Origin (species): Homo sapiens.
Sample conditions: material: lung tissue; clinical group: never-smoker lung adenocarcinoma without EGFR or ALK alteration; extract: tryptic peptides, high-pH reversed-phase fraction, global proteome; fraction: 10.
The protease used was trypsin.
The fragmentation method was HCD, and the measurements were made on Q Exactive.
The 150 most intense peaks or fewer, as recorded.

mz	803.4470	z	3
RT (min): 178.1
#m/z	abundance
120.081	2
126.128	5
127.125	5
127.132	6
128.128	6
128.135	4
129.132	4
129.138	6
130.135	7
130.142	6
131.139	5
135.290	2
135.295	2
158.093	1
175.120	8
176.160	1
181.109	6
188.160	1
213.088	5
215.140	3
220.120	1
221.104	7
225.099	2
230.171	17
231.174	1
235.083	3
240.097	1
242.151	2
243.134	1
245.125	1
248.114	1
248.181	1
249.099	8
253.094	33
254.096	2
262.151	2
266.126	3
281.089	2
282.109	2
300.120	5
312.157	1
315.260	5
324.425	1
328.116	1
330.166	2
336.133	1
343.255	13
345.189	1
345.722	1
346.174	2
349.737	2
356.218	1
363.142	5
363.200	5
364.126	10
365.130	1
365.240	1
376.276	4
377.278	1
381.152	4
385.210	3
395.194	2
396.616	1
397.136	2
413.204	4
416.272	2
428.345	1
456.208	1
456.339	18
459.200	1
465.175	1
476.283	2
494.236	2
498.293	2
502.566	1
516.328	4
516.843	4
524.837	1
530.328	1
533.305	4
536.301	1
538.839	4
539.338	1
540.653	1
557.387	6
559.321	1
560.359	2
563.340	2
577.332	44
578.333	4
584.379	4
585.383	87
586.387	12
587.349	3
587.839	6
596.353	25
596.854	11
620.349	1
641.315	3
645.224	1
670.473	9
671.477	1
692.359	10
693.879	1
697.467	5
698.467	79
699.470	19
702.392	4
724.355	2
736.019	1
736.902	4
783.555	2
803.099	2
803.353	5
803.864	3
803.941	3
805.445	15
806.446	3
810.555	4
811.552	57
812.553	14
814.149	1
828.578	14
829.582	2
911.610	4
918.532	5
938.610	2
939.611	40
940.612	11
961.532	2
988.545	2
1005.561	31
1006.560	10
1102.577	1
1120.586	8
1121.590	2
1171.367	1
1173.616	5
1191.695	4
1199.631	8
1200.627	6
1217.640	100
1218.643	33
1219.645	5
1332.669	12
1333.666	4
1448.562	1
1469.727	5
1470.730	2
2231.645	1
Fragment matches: [(126.128, "reporter ion"), (127.125, "reporter ion"), (127.132, "reporter ion"), (128.128, "reporter ion"), (128.135, "reporter ion"), (129.132, "reporter ion"), (129.138, "reporter ion"), (130.135, "reporter ion"), (130.142, "reporter ion"), (131.139, "reporter ion"), (158.093, "y1-NH3"), (175.120, "y1"), (213.088, "DP internal"), (215.140, "TL internal"), (225.099, "HD-CO internal"), (230.171, "cleaved tag"), (231.174, "cleaved tag M+1"), (242.151, "LQ internal"), (243.134, "LE internal"), (245.125, "y2-NH3"), (253.094, "HD internal"), (254.096, "HD internal M+1"), (262.151, "y2"), (266.126, "QH internal"), (282.109, "PDS-H2O internal"), (300.120, "PDS internal"), (312.157, "LDT-H2O internal"), (315.260, "a1"), (328.116, "DPD internal"), (330.166, "LDT internal"), (343.255, "b1"), (345.189, "y3-H2O"), (346.174, "y3-NH3"), (356.218, "LEI internal"), (363.200, "y3"), (381.152, "QHD internal"), (413.204, "PDSI internal"), (428.345, "a2"), (456.339, "b2"), (465.175, "HDPD internal"), (476.283, "y4"), (494.236, "LQHD internal"), (530.328, "b7-NH3²⁺"), (538.839, "b7²⁺"), (539.338, "b7²⁺ M+1"), (557.387, "a3"), (559.321, "y5-H2O"), (577.332, "y5"), (578.333, "y5 M+1"), (585.383, "b3"), (586.387, "b3 M+1"), (587.349, "b8-H2O²⁺"), (587.839, "b8-NH3²⁺"), (596.353, "b8²⁺"), (596.854, "b8²⁺ M+1"), (641.315, "PDSILD internal"), (670.473, "a4"), (671.477, "a4 M+1"), (692.359, "y6"), (693.879, "b10-NH3²⁺"), (698.467, "b4"), (699.470, "b4 M+1"), (702.392, "b10²⁺"), (736.902, "b11-H2O²⁺"), (783.555, "a5"), (805.445, "y7"), (806.446, "y7 M+1"), (811.552, "b5"), (812.553, "b5 M+1"), (911.610, "a6"), (918.532, "y8"), (939.611, "b6"), (940.612, "b6 M+1"), (1005.561, "y9"), (1006.560, "y9 M+1"), (1102.577, "y10-H2O"), (1120.586, "y10"), (1121.590, "y10 M+1"), (1191.695, "b8"), (1199.631, "y11-H2O"), (1200.627, "y11-H2O M+1"), (1217.640, "y11"), (1218.643, "y11 M+1"), (1219.645, "y11 M+2"), (1332.669, "y12"), (1333.666, "y12 M+1"), (1469.727, "y13"), (1470.730, "y13 M+1")]
Ranked matches:
  [TMT6plex]-LLEILQHDPDSILDTLTSR [almost certain]
Intensity explained: 85%; Bonds covered: 18 of 18; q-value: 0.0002; Protein match: Caspase recruitment domain-containing protein 6 (CARD6, Q9BX69); Location: 18-36; Stretches of unproven order: none